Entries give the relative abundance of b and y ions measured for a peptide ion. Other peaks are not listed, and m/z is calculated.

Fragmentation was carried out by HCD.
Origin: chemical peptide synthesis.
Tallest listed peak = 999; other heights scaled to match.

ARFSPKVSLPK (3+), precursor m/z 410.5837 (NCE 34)
147.11	210 y1
228.15	97 b2
231.63	35 b4++
244.17	995 y2
272.18	9 y5++
280.15	29 b5++
344.20	66 b6++
357.25	61 y3
375.21	65 b3
393.73	153 b7++
437.25	154 b8++
462.25	999 b4
493.79	71 b9++
542.32	10 b10++
543.35	173 y5
559.30	33 b5
671.45	38 y6
687.39	401 b6
786.46	35 b7
873.49	32 b8
986.58	18 b9

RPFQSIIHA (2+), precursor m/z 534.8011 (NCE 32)
227.11	796 y2
254.16	18 b2
265.15	5 b4++
308.66	28 b5++
340.20	87 y3
365.21	28 b6++
401.23	6 b3
421.75	15 b7++
453.28	5 y4
456.75	9 y8++
490.28	246 b8++
529.29	26 b4
540.31	8 y5
616.32	128 b5
668.37	3 y6
729.40	371 b6
842.49	999 b7
912.49	19 y8
979.55	3 b8

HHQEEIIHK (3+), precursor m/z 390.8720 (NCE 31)
138.07	52 b2++
147.11	487 y1
202.10	91 b3++
266.62	325 b4++
275.13	999 b2
284.17	615 y2
331.14	210 b5++
397.26	341 y3
403.18	228 b3
510.34	253 y4
532.23	88 b4
639.38	82 y5
661.27	446 b5
774.35	100 b6
887.44	75 b7

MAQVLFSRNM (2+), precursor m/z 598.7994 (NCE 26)
150.06	62 y1
203.08	112 b2
264.10	57 y2
331.14	593 b3
384.20	15 y6++
420.20	80 y3
430.21	273 b4
497.76	95 y8++
507.23	342 y4
524.27	55 b9++
533.28	33 y9++
543.30	131 b5
654.30	876 y5
690.36	57 b6
767.39	999 y6
777.40	16 b7
866.46	532 y7
933.50	70 b8
994.51	187 y8
1047.54	48 b9
1065.55	111 y9

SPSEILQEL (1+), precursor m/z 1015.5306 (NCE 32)
185.09	267 b2
272.12	125 b3
401.17	959 b4
514.25	999 b5
627.33	406 b6
755.39	196 b7
884.44	152 b8

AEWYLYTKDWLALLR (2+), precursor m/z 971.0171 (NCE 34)
175.12	239 y1
201.09	234 b2
288.20	84 y2
387.17	999 b3
401.29	84 y3
472.32	150 y4
507.81	48 y8++
550.23	278 b4
558.33	55 y9++
585.41	120 y5
639.86	82 y10++
663.31	103 b5
696.41	91 y11++
771.49	683 y6
777.94	106 y12++
826.38	20 b6
870.98	71 y13++
886.51	388 y7
927.42	8 b7
935.50	11 y14++
1014.61	309 y8
1115.66	638 y9
1170.55	27 b9
1278.72	854 y10
1356.63	7 b10
1391.80	500 y11
1554.87	218 y12
1740.95	39 y13

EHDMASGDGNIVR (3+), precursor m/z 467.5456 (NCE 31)
175.12	629 y1
194.14	22 y3++
267.11	278 b2
274.19	999 y2
382.14	626 b3
387.27	765 y3
501.31	429 y4
513.18	479 b4
558.34	999 y5
584.21	585 b5
671.25	108 b6
673.36	370 y6
728.27	39 b7
730.38	404 y7
817.42	153 y8
843.29	26 b8
900.32	108 b9
1014.36	93 b10

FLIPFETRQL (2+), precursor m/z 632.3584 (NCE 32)
132.10	3 y1
260.16	3 y2
261.16	482 b2
374.24	17 b3
397.21	5 y6++
416.26	8 y3
445.74	280 y7++
502.28	30 y8++
502.78	10 b8++
517.31	99 y4
646.35	114 y5
793.42	148 y6
848.46	2 b7
890.47	999 y7
1003.56	73 y8
1004.56	28 b8
1116.64	5 y9

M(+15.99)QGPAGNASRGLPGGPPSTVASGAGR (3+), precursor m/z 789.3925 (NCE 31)
175.12	41 y1
276.10	338 b2
333.12	163 b3
360.20	29 y4
447.23	32 y5
451.74	28 y10++
500.26	432 y11++
518.27	114 y6
522.24	85 b11++
578.78	104 b12++
605.81	487 y14++
617.34	49 y7
655.82	43 b14++
684.33	58 b15++
718.38	42 y8
805.42	63 y9
812.43	66 y18++
847.95	140 y19++
902.47	237 y10
904.97	74 y20++
933.48	450 y21++
969.00	100 y22++
999.52	89 y11
1017.53	692 y23++
1046.04	999 y24++
1056.54	67 y12
1110.07	59 y25++
1113.56	70 y13
1156.55	147 b12
1210.62	281 y14
1367.65	34 b15

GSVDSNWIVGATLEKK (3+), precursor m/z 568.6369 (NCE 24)
145.06	65 b2
147.11	13 y1
244.13	7 b3
275.21	16 y2
359.16	21 b4
373.72	7 y7++
404.25	4 y3
423.26	24 y8++
479.80	7 y9++
572.84	27 y10++
618.38	17 y5
629.86	55 y11++
673.38	285 y12++
689.42	6 y6
730.89	999 y13++
746.31	10 b7
746.44	98 y7
780.43	457 y14++
845.51	125 y8
958.59	45 y9
1144.67	7 y10

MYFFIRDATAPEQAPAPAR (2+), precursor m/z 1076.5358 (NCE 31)
175.12	313 y1
295.11	126 b2
343.21	94 y3
442.18	154 b3
511.30	188 y5
589.25	98 b4
710.39	200 y7
858.43	67 b6
929.48	89 y17++
936.49	444 y9
973.46	262 b7
1007.53	156 y10
1044.50	999 b8
1108.57	156 y11
1145.54	82 b9
1179.61	433 y12
1216.58	172 b10
1294.64	227 y13
1442.68	167 b12
1570.74	68 b13
1641.77	200 b14
1809.86	90 b16

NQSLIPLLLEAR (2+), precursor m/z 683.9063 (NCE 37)
175.12	75 y1
243.11	317 b2
246.16	141 y2
330.14	117 b3
375.20	25 y3
406.26	19 y7++
443.22	24 b4
488.28	29 y4
556.31	6 b5
601.37	44 y5
714.45	29 y6
811.50	999 y7
924.59	218 y8
1037.67	114 y9
1124.70	281 y10

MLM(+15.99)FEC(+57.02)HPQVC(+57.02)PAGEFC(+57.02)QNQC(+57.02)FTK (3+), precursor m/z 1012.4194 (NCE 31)
147.11	433 y1
245.13	655 b2
248.16	536 y2
392.17	779 b3
395.23	419 y3
539.24	180 b4
543.23	146 y8++
555.26	999 y4
595.74	151 b9++
645.28	143 b10++
668.28	214 b5
683.32	505 y5
793.84	287 y13++
797.36	734 y6
828.31	115 b6
873.86	132 y14++
902.37	212 b15++
925.42	558 y7
965.37	413 b7
1085.45	736 y8
1190.48	240 b9
1232.52	788 y9
1289.55	328 b10
1361.56	217 y10
1418.58	675 y11
1449.58	233 b11
1489.62	192 y12
1586.67	686 y13
1746.70	127 y14

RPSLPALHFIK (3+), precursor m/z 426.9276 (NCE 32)
147.11	234 y1
254.16	125 b2
260.20	87 y2
272.67	171 y4++
276.17	67 b5++
311.69	10 b6++
329.21	43 y5++
341.19	565 b3
364.73	9 y6++
368.23	7 b7++
407.27	233 y3
413.25	233 y7++
436.76	307 b8++
454.28	999 b4
510.29	101 b9++
544.32	334 y4
551.33	18 b5
622.37	520 b6
657.41	188 y5
728.45	208 y6
735.45	464 b7
825.50	175 y7
872.51	32 b8